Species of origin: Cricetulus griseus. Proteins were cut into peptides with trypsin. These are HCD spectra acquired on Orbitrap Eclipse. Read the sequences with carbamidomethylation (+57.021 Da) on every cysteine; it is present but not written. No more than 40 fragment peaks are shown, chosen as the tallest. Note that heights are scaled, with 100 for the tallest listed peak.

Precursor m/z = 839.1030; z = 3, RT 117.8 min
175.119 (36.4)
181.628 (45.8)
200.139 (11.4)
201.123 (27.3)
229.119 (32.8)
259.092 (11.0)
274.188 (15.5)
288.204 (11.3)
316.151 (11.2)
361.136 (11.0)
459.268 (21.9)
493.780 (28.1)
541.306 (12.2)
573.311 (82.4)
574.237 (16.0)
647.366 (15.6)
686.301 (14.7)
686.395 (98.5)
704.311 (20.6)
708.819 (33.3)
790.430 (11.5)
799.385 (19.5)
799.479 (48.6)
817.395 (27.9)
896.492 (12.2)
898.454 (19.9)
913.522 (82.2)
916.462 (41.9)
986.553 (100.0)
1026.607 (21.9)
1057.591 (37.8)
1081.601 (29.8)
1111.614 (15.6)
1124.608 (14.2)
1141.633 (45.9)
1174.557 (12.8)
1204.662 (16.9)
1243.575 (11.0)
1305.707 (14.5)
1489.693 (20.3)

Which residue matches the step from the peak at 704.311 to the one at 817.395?
That is a gap of 113.084, so it matches leucine or isoleucine (L/I) (residue mass 113.084).

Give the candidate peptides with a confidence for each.
TSGDTLELVEESLDINLLNNAVR, high

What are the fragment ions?
y1 +R	175.119
y2 +V	274.188
y4 +NA	459.268
y5 +N	573.311
y6 +L	686.395
y7 +L	799.479
y8 +N	913.522
y9 +I	1026.607
y10 +D	1141.633
b4	361.136
b7 +TLE	704.311
b8 +L	817.395
b9 +V	916.462
b11 +EE	1174.557
b14 +SLD	1489.693
y8-NH3	896.492
y10-NH3	1124.608
b7-H2O	686.301
b8-H2O	799.385
b9-H2O	898.454
b12-H2O	1243.575
int(SL)	201.123
int(EE)	259.092
int(SLD)	316.151
Further peaks fit a co-eluting peptide: VETGVLKPGMVVTFAPVNVTTEVK/3 at m/z 839.14, with b2 229.119, y7 790.430, y9 986.553, y10 1057.591, b11 1111.614, y11 1204.662, y12 1305.707